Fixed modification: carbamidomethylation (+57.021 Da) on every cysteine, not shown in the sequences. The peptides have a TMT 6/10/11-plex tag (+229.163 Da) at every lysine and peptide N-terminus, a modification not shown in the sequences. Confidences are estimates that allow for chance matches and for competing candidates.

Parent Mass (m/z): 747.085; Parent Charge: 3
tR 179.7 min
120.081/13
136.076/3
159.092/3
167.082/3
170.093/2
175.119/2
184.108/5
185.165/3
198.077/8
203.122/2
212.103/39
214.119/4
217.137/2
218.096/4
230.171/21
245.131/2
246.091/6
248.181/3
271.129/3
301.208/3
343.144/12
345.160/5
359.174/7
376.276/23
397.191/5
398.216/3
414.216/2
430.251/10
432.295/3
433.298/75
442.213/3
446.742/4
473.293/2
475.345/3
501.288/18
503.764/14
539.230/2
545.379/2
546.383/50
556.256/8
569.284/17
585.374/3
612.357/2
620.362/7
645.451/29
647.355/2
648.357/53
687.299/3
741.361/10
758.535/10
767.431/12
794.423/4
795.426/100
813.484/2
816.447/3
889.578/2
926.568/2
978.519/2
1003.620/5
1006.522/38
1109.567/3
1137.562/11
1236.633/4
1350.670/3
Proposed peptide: AEAFFPNMVNMLVLGK
Probability correct: 0.99
Modified residues: only the fixed ones | Calculated mass: 2238.2310 Da | Matched intensity: 83% | Cleavages seen: 14 of 15 | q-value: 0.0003 | Protein: Protein-arginine deiminase type-4 (PADI4, Q9UM07) | Position in protein: 579-594 | Species: Homo sapiens | Stretches of unproven order: P6-N7
Assignments:
120.081/13 imm F
136.076/3 ?
159.092/3 ?
167.082/3 ?
170.093/2 ?
175.119/2 ?
184.108/5 PN-CO internal
185.165/3 ?
198.077/8 ?
203.122/2 ?
212.103/39 PN internal
214.119/4 VN internal
217.137/2 ML-CO internal
218.096/4 NM-CO internal
230.171/21 cleaved tag
245.131/2 ML internal
246.091/6 NM internal
248.181/3 ?
271.129/3 ?
301.208/3 b1
343.144/12 PNM internal
345.160/5 NMV internal
359.174/7 FPN internal
376.276/23 y1
397.191/5 ?
398.216/3 ?
414.216/2 ?
430.251/10 b2
432.295/3 ?
433.298/75 y2
442.213/3 PNMV internal
446.742/4 ?
473.293/2 a3
475.345/3 ?
501.288/18 b3
503.764/14 ?
539.230/2 ?
545.379/2 ?
546.383/50 y3
556.256/8 PNMVN internal
569.284/17 ?
585.374/3 ?
612.357/2 ?
620.362/7 a4
645.451/29 y4
647.355/2 ?
648.357/53 b4
687.299/3 PNMVNM internal
741.361/10 ?
758.535/10 y5
767.431/12 a5
794.423/4 ?
795.426/100 b5
813.484/2 ?
816.447/3 ?
889.578/2 y6
926.568/2 ?
978.519/2 ?
1003.620/5 y7
1006.522/38 b7
1109.567/3 a8
1137.562/11 b8
1236.633/4 b9
1350.670/3 b10

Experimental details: Material from Homo sapiens was analysed. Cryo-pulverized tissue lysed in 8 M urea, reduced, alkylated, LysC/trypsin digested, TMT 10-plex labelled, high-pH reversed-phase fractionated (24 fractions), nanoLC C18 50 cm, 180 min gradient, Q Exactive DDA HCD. Sample details: material: lung tissue; clinical group: never-smoker lung adenocarcinoma without EGFR or ALK alteration; extract: tryptic peptides, high-pH reversed-phase fraction, global proteome; fraction: 6. The protease here was trypsin. Tandem mass spectra were obtained on Q Exactive by means of HCD fragmentation.